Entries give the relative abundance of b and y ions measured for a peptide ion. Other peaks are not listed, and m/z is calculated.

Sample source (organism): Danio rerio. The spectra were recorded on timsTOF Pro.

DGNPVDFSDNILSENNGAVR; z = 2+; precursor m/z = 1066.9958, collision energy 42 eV
274.1874	83	y2
287.0986	47	b3
345.2245	55	y3
384.1514	53	b4
402.2459	33	y4
483.2198	100	b5
516.2889	27	y5
598.2467	55	b6
630.3318	85	y6
745.3151	52	b7
759.3744	38	y7
832.3472	49	b8
846.4064	64	y8
947.3741	38	b9
959.4905	28	y9
1061.4170	22	b10
1072.5746	11	y10
1174.5011	21	b11
1186.6174	10	y11
1287.5852	15	b12
1301.6444	28	y12
1388.6764	43	y13
1535.7449	12	y14

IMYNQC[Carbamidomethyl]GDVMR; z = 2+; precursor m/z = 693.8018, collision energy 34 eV
405.2278	93	y3
408.1952	12	b3
520.2548	69	y4
522.2381	76	b4
577.2762	42	y5
737.3069	56	y6
865.3655	100	y7
979.4084	50	y8
1142.4718	14	y9

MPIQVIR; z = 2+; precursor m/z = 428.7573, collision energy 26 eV
288.2030	28	y2
342.1846	23	b3
387.2714	44	y3
470.2432	13	b4
515.3300	100	y4
569.3116	18	b5
628.4141	31	y5
725.4669	37	y6

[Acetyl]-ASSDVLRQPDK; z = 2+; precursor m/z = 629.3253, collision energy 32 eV
201.0870	43	b2
262.1397	48	y2
359.1925	80	y3
403.1460	95	b4
487.2511	25	y4
502.2144	80	b5
615.2985	33	b6
643.3522	74	y5
756.4363	100	y6
771.3995	46	b7
855.5047	48	y7
899.4581	30	b8
970.5316	14	y8
1057.5636	24	y9
1111.5378	10	b10
1144.5957	23	y10

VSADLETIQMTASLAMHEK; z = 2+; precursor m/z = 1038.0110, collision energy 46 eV
258.1448	25	b3
276.1554	26	y2
373.1718	93	b4
413.2143	49	y3
486.2558	55	b5
544.2548	82	y4
615.2919	100	y5
615.2985	96	b6
716.3461	56	b7
728.3760	46	y6
815.4080	49	y7
829.4302	49	b8
886.4451	78	y8
957.4888	15	b9
987.4928	39	y9
1088.5293	15	b10
1118.5333	41	y10
1189.5769	14	b11
1246.5918	57	y11
1347.6461	7	b13
1359.6759	24	y12
1460.7301	8	b14
1531.7672	16	b15

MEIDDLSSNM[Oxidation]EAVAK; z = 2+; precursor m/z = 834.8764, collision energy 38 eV
218.1499	67	y2
261.0904	73	b2
317.2183	26	y3
374.1744	50	b3
388.2554	100	y4
489.2014	76	b4
517.2980	47	y5
604.2283	29	b5
664.3334	33	y6
717.3124	77	b6
778.3763	36	y7
804.3444	38	b7
865.4084	26	y8
891.3764	64	b8
952.4404	29	y9
1065.5245	26	y10
1152.4547	36	b10
1180.5514	24	y11
1408.6625	49	y13